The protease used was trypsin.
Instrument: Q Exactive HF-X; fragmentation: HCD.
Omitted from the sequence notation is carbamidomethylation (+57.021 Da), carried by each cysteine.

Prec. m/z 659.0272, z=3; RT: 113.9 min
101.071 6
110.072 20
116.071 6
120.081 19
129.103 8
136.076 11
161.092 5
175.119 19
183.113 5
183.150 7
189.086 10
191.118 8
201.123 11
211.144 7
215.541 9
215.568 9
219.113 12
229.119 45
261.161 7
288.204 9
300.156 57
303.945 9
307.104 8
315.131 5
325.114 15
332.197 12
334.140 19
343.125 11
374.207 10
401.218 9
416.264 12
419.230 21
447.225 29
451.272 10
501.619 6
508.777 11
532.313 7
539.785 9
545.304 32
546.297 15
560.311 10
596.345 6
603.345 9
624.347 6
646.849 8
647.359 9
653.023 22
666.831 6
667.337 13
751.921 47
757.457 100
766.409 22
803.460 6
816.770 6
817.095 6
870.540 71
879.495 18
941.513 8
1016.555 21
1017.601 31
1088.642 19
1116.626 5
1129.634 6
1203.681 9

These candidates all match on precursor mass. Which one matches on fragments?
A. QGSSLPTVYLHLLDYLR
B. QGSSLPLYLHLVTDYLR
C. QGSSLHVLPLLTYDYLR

B, namely QGSSLPLYLHLVTDYLR. For the b and y ions, the match counts are 5 for A, 11 for B and 4 for C.

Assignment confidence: confident
Annotated peaks: 101.071 a1 | 110.072 imm H | 136.076 imm Y | 175.119 y1 | 288.204 y2 | 343.125 b4-17 | 374.207 PLY internal | 451.272 y3 | 508.777 y8(2+) | 539.785 b10-18(2+) | 624.347 PLYLH internal | 646.849 y10(2+) | 653.023 precursor-18(3+) | 667.337 y5 | 751.921 y12(2+) | 766.409 y6 | 879.495 y7 | 941.513 b9-18 | 1016.555 y8 | 1129.634 y9
Likely interfering peptide: LDAFLVLEQLR [z=2] - 229.119 b2 | 300.156 b3 | 416.264 y3 | 447.225 b4 | 545.304 y4 | 560.311 b5 | 757.457 y6 | 870.540 y7 | 1017.601 y8 | 1088.642 y9